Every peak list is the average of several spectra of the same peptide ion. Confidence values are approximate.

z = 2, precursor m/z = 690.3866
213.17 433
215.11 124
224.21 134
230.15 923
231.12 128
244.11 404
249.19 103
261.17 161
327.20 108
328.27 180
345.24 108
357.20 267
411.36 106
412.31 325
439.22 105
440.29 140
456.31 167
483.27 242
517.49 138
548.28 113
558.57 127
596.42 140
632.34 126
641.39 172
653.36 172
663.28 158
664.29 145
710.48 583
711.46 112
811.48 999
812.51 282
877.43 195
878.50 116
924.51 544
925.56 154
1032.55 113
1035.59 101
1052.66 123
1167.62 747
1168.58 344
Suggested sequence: VIN[Deamidated]QLTGGL[Label:13C(6)]AGMAK
Reliability: 0.99
Other candidates: n/a
Modified residues: deamidation on N3 and a heavy SILAC label on L9
Formula: C53[13C]6H104N16O19S
Calculated monoisotopic mass: 1378.7586 Da
Protein match: Dihydrolipoyl dehydrogenase (lpdA, P0A9P0)
Position in protein: 93-106
Fragment annotation: 213.17 is b_2, 327.20 is y_7^2, 328.27 is b_3, 439.22 is b_4-NH3, 456.31 is b_4, 596.42 is y_6, 653.36 is y_7 or b_6-NH3, 710.48 is y_8, 711.46 is y_8 isotope, 811.48 is y_9, 812.51 is y_9 isotope, 924.51 is y_10, 925.56 is y_10 isotope, 1035.59 is y_11-NH3, 1052.66 is y_11, 1167.62 is y_12, 1168.58 is y_12 isotope

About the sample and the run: The sample was sourced from Escherichia coli. These are HCD spectra. Fragment masses are of low resolution, good to about 0.5 m/z.